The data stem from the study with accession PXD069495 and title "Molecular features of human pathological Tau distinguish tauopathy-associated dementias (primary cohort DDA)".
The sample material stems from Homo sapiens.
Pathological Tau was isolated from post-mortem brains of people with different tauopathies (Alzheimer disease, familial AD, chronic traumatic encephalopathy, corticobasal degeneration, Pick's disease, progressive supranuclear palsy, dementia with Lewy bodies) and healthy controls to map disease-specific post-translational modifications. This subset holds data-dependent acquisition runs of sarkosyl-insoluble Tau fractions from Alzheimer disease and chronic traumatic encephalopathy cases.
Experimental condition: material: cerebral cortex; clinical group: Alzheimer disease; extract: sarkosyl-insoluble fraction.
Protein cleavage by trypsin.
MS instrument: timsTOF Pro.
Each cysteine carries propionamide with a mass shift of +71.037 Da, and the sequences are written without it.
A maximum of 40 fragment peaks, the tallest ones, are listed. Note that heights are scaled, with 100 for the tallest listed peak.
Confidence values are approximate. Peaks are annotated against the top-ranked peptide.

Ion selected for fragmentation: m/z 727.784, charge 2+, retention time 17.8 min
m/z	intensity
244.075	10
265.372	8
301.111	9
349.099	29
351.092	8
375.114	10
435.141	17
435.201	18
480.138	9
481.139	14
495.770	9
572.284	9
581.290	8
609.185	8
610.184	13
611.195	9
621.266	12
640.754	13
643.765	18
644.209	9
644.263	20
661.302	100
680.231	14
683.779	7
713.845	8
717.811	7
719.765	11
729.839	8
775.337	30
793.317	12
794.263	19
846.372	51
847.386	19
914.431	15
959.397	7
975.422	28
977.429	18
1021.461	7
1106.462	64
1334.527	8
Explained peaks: 349.099: b2 | 435.201: y3 | 480.138: b3 | 609.185: b4 | 640.754: y10²⁺ | 644.263: y5-NH3 | 661.302: y5 | 680.231: b5 | 775.337: y6 | 794.263: b6 | 846.372: y7 | 975.422: y8 | 1106.462: y9
Candidate peptides:
1. CCMEANPECNK - 99%
Bond coverage: 7 of 10
Protein match: DmX-like protein 2 (DMXL2, Q8TDJ6)
Residues: 1029-1039
Measured neutral mass: 1453.553 Da
Order taken from the database: P7-E8, C9-K11